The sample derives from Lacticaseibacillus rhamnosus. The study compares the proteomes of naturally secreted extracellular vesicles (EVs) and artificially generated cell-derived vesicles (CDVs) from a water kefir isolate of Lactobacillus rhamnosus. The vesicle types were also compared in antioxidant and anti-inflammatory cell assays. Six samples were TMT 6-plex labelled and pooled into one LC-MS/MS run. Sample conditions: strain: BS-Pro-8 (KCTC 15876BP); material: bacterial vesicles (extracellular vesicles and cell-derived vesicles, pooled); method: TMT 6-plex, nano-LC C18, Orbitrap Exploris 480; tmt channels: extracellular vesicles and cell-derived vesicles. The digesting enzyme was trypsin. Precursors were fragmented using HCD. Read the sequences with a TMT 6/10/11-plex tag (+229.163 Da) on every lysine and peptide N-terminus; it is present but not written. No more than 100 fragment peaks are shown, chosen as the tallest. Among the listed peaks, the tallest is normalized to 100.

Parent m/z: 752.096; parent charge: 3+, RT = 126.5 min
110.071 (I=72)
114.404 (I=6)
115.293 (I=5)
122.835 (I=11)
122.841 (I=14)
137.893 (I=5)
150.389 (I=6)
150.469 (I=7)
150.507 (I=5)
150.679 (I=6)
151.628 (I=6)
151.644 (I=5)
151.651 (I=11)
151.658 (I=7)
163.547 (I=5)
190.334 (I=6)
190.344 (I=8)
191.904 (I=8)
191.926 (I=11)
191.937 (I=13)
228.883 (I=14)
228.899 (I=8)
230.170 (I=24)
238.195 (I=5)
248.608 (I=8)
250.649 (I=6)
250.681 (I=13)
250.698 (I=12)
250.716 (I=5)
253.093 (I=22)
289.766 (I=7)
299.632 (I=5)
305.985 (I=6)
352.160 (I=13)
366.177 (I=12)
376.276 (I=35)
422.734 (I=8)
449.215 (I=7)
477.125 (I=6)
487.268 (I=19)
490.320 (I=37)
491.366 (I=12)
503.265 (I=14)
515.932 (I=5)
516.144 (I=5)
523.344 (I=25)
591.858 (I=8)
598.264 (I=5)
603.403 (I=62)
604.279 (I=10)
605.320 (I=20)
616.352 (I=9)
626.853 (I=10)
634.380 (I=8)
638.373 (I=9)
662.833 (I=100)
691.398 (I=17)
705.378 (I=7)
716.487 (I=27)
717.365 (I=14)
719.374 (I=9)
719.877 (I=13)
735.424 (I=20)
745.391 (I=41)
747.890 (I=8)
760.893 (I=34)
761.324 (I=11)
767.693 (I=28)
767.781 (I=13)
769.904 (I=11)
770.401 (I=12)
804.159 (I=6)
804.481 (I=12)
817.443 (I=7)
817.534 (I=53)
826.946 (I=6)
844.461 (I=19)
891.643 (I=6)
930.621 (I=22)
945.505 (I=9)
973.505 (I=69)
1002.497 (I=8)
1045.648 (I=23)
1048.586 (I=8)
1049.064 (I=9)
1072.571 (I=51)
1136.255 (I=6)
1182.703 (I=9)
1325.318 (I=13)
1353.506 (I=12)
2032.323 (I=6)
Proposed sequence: TGDIEVEVHDITILNK
Certainty: 0.99
Could also be: none
PTMs: only the fixed ones
Chemical formula: C94[13C]8H170N22[15N]2O32
Backbone bonds with an ion: 13 of 15
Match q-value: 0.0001
Species: Lacticaseibacillus rhamnosus
Neutral mass: 2253.266 Da
Order taken from the database: T1-D3
Peak labels:
b10++ 662.833
immonium H 110.071
b7 973.505
y3 603.403
y5 817.534
b8 1072.571
b5 745.391
y2 490.320
y1 376.276
b12-H2O++ 760.893
y4 716.487
intact tag 230.170
y7 1045.648
internal HD 253.093
y6 930.621
b9++ 605.320
b6 844.461
b3 503.265
internal VHD 352.160
b11++ M+1 719.877
internal EVH 366.177
b12++ M+1 770.401
b12++ 769.904
b11++ 719.374
y8 1182.703
a7 945.505
b4 616.352
y8++ 591.858
b13-H2O++ 817.443